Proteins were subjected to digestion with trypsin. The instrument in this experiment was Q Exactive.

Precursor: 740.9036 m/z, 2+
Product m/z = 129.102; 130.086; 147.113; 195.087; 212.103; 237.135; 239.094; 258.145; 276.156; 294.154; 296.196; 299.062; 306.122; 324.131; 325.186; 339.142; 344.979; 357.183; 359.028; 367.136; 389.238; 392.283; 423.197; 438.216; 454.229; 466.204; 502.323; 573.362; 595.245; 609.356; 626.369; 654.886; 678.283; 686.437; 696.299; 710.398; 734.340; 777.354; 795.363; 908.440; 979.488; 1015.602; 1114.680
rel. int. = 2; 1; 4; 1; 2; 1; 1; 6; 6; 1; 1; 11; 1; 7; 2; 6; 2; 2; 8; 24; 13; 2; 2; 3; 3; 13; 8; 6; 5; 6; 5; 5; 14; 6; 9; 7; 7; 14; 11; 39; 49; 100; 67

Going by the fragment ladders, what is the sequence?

A neutral mass of 1479.793 Da follows from the precursor at m/z 740.9036 with charge 2+.

y ladder from the C-terminus, baseline water + proton = 19.018:
y1 147.113: +128.095 = K
y2 276.156: +129.043 = E
y3 389.238: +113.082 = L/I
y4 502.323: +113.085 = L/I
y5 573.362: +71.039 = A
y6 686.437: +113.075 = L/I
y 1015.602: +329.165 = an unassigned stretch
y 1114.680: +99.078 = V
Beyond the last y ion, up to the whole peptide (MH+): 366.12 = an unassigned stretch

For the b series, read from the N-terminus and start from a proton (1.007):
b 367.136: +366.129 = an unassigned stretch
b 466.204: +99.068 = V
b 595.245: +129.041 = E
b 696.299: +101.054 = T
b 795.363: +99.064 = V
b 908.440: +113.077 = L/I
b 979.488: +71.048 = A

From these steps alone: {366.129}VETVLALLEK. L = Leu or Ile.

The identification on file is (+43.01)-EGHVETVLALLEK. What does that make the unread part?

Gap 366.129 -> (+43.01)-EGH (366.129)
Its calculated mass is 1479.793 Da, and the precursor gives 1479.793.

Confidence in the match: 0.90
Marked peaks:
129.102 → y1-H2O
130.086 → y1-NH3
147.113 → y1
195.087 → internal GH
237.135 → internal HV
258.145 → y2-H2O
276.156 → y2
294.154 → internal GHV
339.142 → a3
367.136 → b3
389.238 → y3
423.197 → internal GHVE
466.204 → b4
502.323 → y4
573.362 → y5
595.245 → b5
626.369 → y11²⁺
654.886 → y12²⁺
678.283 → b6-H2O
686.437 → y6
696.299 → b6
777.354 → b7-H2O
795.363 → b7
908.440 → b8
979.488 → b9
1015.602 → y9
1114.680 → y10